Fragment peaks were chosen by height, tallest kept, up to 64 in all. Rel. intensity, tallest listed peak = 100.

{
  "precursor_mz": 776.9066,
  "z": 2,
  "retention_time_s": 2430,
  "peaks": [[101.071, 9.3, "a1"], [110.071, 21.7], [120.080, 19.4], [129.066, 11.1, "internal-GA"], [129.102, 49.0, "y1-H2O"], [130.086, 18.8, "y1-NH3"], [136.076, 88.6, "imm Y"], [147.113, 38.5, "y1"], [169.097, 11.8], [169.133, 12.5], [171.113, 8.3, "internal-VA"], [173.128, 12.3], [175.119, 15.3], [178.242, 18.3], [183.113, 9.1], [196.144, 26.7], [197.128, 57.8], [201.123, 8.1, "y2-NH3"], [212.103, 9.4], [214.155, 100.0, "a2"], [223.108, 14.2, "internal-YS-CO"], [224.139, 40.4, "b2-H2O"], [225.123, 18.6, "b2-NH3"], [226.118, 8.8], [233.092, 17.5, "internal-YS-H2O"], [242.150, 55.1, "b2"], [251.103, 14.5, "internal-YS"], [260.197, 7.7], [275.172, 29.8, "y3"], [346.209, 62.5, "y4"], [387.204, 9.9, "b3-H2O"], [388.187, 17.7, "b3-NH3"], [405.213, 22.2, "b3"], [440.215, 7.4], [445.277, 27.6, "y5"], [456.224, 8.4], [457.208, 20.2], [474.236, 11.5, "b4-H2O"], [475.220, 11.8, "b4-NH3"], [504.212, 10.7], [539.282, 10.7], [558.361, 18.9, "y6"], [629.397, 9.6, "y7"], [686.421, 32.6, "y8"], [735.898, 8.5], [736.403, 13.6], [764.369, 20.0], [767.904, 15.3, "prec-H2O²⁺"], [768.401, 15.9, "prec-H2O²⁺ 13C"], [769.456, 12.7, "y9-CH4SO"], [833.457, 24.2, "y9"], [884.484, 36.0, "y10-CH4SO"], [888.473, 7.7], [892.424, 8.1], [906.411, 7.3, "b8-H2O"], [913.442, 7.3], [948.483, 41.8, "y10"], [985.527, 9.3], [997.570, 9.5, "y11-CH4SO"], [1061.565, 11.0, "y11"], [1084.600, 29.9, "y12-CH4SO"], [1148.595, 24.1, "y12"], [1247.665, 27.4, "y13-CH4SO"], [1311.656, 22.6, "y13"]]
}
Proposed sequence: QLYSLDM(ox)GALVAGAK
ID confidence: almost certain, 99%
Other contenders: none in contention
Chemical formula: C68H113N17O22S; Calculated mass: 1551.7967 Da; Precursor error: +1.3 ppm; Explained intensity: 74%; Bonds covered: 12 of 14; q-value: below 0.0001; Source protein: Chaperone protein ClpB (clpB, A0A2G9IGD8); Location: 234-248; Protein's organism: Prevotella intermedia; Residues whose order the peaks leave open: Q1-L2, G13-A14

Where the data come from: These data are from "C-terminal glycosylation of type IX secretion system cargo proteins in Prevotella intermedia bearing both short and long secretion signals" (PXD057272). The sample material stems from Prevotella intermedia ATCC 25611 = DSM 20706. Protein cleavage by trypsin. Measurements were performed with Orbitrap Fusion Lumos as the instrument.